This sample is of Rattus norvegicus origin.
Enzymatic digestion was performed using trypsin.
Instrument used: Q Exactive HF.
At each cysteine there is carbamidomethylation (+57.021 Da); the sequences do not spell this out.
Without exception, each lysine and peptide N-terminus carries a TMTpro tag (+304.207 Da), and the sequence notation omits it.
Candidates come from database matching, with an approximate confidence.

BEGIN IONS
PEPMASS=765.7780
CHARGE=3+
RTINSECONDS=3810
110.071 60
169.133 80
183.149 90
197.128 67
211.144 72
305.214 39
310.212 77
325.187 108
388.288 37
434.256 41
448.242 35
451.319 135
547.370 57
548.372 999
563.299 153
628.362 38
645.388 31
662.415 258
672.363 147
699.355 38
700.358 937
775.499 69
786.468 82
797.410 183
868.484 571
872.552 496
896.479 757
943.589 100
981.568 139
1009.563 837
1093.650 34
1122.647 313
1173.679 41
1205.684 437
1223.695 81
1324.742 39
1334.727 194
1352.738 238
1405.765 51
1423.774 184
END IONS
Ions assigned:
451.319  y1 +K
548.372  y2 +P
662.415  y3 +N
775.499  y4 +L
872.552  y5 +P
943.589  y6 +A
1173.679  y8 +TE
434.256  b1 +E
563.299  b2 +E
700.358  b3 +H
797.410  b4 +P
896.479  b5 +V
1009.563  b6 +L
1122.647  b7 +L
1223.695  b8 +T
1352.738  b9 +E
1423.774  b10 +A
645.388  y3-NH3
1205.684  b8-H2O
1334.727  b9-H2O
1405.765  b10-H2O
672.363  a3
868.484  a5
981.568  a6
1324.742  a9
169.133  internal PV-CO
183.149  internal PL-CO
197.128  internal PV
211.144  internal PL
310.212  internal PVL
325.187  internal PLN
110.071  Imm-H
305.214  intact tag
Suggested sequence: EEHPVLLTEAPLNPK 99%
Elemental formula: C92[13C]14H173N21[15N]4O30
Matched intensity: 96%
Bond coverage: 14 of 14
Observed mass: 2294.312 Da
Termini: one end was not made by the enzyme